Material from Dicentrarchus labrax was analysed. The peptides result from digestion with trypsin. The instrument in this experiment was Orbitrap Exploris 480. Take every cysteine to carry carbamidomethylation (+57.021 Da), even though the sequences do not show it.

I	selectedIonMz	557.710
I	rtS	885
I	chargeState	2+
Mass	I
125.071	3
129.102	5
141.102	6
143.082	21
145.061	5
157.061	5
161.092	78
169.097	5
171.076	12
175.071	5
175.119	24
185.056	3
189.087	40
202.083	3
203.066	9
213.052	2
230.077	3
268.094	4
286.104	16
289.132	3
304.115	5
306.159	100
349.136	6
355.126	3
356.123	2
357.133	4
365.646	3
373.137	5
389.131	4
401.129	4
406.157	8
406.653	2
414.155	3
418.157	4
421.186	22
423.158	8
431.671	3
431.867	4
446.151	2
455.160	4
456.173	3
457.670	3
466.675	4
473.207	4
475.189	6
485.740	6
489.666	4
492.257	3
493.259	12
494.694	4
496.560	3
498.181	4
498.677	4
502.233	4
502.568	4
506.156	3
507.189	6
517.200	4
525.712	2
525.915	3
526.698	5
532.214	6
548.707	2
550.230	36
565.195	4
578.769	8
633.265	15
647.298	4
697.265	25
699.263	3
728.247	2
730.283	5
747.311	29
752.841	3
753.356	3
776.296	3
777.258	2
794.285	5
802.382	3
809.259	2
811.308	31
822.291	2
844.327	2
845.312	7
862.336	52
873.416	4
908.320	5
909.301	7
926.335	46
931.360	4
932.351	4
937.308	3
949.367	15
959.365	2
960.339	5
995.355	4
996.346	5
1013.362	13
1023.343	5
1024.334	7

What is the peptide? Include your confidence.
TSDNM[Oxidation]EDMR
Reliability: 99%
Competing matches: nothing close

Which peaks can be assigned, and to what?
175.12 y1 | 306.16 y2 | 421.19 y3 | 550.23 y4 | 697.27 y5 | 349.14 y5 2+ | 811.31 y6 | 406.16 y6 2+ | 926.34 y7 | 1013.36 y8 | 507.19 y8 2+ | 189.09 b2 | 304.12 b3 | 418.16 b4 | 565.20 b5 | 809.26 b7 | 289.13 y2-NH3 | 532.21 y4-H2O | 633.27 y5-CH4SO | 747.31 y6-CH4SO | 794.29 y6-NH3 | 862.34 y7-CH4SO | 908.32 y7-H2O | 909.30 y7-NH3 | 455.16 y7-NH3 2+ | 949.37 y8-CH4SO | 995.36 y8-H2O | 996.35 y8-NH3 | 475.19 y8-CH4SO 2+ | 498.18 y8-H2O 2+ | 498.68 y8-NH3 2+ | 171.08 b2-H2O | 286.10 b3-H2O | 401.13 b4-NH3 | 161.09 a2 | 525.71 prec-CH4SO 2+ | 548.71 prec-H2O 2+ | 175.07 internal SD-CO | 185.06 internal SD-H2O | 202.08 internal DN-CO | 203.07 internal SD | 230.08 internal DN | 506.16 internal DNM[Oxidation]E

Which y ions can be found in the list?
y1, y2, y3, y4, y5, y6, y7 and y8.